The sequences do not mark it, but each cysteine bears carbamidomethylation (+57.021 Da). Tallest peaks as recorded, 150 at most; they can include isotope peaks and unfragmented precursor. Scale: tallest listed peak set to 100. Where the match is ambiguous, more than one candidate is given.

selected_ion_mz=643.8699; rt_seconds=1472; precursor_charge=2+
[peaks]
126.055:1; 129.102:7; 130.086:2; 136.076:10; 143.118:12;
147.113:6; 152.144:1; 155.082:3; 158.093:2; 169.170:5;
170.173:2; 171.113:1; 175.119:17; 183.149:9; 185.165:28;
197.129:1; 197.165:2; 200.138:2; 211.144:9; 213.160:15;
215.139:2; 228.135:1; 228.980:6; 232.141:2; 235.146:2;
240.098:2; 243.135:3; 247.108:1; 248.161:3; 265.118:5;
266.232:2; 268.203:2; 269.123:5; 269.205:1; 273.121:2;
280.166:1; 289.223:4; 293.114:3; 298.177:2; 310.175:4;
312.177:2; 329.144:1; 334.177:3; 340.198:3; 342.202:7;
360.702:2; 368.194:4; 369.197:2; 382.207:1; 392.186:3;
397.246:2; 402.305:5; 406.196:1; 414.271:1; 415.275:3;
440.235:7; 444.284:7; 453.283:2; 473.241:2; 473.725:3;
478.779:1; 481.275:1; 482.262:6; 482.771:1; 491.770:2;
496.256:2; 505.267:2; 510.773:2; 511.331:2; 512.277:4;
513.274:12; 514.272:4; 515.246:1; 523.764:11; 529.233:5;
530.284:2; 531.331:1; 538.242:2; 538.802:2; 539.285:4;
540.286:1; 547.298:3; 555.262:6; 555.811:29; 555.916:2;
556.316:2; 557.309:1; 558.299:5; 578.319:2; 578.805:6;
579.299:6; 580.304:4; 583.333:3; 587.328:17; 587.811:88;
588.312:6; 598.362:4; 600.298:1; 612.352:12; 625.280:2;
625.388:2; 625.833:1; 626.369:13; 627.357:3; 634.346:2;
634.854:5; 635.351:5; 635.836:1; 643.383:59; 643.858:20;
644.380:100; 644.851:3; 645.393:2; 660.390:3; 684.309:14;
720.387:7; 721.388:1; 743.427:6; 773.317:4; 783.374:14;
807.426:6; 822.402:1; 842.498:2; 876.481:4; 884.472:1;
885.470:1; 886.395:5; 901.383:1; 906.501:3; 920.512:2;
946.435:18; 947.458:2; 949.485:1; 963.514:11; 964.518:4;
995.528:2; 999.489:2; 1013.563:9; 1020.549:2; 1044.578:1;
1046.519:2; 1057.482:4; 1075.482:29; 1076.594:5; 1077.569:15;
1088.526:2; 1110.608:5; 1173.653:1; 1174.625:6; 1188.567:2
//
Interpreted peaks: y1 +R at 175.119, y2 +G at 232.141, y5 +TLH at 583.333, y6 +H at 720.387, y6^2+ at 360.702, y8 +GV at 876.481, y9 +S at 963.514, y9^2+ at 482.262, y10 +I at 1076.594, y10^2+ at 538.802, y11 +P at 1173.653, y11^2+ at 587.328, b2 +LP at 211.144, y1-NH3 at 158.093, y10-NH3^2+ at 530.284, y11-H2O^2+ at 578.319, a2 at 183.149, y6 isotope at 721.388, y9 isotope at 964.518
Candidates:
#1 LPISGVHTLHGR 99%
Mods: none
Formula: C57H95N19O15
Precursor mass error: -0.2 ppm
Explained intensity: 12%
Bond coverage: 8 of 11
Measured neutral mass: 1285.725 Da
Order not fixed by the main ion series: G5-V6, T8-H10

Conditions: Experimental condition: organism: Metallosphaera javensis; material: whole cells; treatment: none (host monoculture). Peptides were generated by digestion with trypsin. MS instrument: Orbitrap Exploris 480 | fragmentation: HCD.